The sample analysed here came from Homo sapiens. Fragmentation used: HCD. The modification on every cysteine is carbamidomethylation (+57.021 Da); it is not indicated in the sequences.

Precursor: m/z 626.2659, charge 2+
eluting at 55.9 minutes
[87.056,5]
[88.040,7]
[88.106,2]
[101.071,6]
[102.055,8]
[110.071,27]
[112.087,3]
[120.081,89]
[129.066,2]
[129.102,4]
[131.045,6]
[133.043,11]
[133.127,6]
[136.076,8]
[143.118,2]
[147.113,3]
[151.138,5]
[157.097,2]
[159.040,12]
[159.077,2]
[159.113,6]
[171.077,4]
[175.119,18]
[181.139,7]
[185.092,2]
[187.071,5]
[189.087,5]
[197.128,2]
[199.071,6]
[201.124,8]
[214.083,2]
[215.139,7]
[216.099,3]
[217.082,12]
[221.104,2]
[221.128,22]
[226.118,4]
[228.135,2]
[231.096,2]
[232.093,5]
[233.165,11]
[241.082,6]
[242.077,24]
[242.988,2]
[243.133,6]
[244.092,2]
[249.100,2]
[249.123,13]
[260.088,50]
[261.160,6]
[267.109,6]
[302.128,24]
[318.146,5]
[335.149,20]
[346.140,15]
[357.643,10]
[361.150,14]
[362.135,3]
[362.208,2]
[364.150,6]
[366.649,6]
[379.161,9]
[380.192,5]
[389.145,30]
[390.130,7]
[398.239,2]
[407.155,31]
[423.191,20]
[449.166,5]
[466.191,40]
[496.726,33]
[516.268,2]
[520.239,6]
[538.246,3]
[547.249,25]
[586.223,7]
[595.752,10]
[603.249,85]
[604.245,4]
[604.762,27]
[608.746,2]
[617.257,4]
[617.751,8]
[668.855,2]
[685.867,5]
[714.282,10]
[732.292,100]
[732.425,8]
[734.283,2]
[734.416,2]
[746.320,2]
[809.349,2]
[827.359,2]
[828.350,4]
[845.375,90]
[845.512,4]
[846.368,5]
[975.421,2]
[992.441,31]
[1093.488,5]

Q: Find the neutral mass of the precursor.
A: The expression (m/z − 1.00728) × 2 evaluates to 1250.517 Da.

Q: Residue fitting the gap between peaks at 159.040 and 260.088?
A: The residue matching the gap of 101.048 is threonine (T), residue mass 101.048.

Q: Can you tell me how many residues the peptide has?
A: 9 residues long.

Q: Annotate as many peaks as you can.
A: y1 175.119 | y2 335.149 | y3 466.191 | y4 603.249 | y4 2+ 302.128 | y5 732.292 | y5 2+ 366.649 | y6 845.375 | y6 2+ 423.191 | y7 992.441 | y7 2+ 496.726 | y8 1093.488 | y8 2+ 547.249 | b1 159.040 | b2 260.088 | b3 407.155 | b4 520.239 | y3-NH3 449.166 | y4-NH3 586.223 | y5-H2O 714.282 | y5-H2O 2+ 357.643 | y6-H2O 827.359 | y6-NH3 828.350 | y7-NH3 975.421 | y8-H2O 2+ 538.246 | b2-H2O 242.077 | b3-H2O 389.145 | a1 131.045 | a2 232.093 | a3 379.161 | prec-H2O 2+ 617.257 | prec-NH3 2+ 617.751 | internal LE-CO 215.139 | internal TF-CO 221.128 | internal FL-CO 233.165 | internal LE 243.133 | internal EH-H2O 249.100 | internal TF 249.123 | internal FL 261.160 | internal EH 267.109 | internal TFL 362.208 | internal LEH 380.192 | imm. D 88.040 | imm. E 102.055 | imm. H 110.071 | imm. R-NH3 112.087 | imm. F 120.081 | imm. C(cam) 133.043

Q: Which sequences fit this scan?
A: (+43.01)-DTFLEHMCR
P(correct): 0.99
Other contenders: none close

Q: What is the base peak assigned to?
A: The annotation at m/z 732.292 is y5, which stands for the last 5 residues (EHMCR), charge 1+.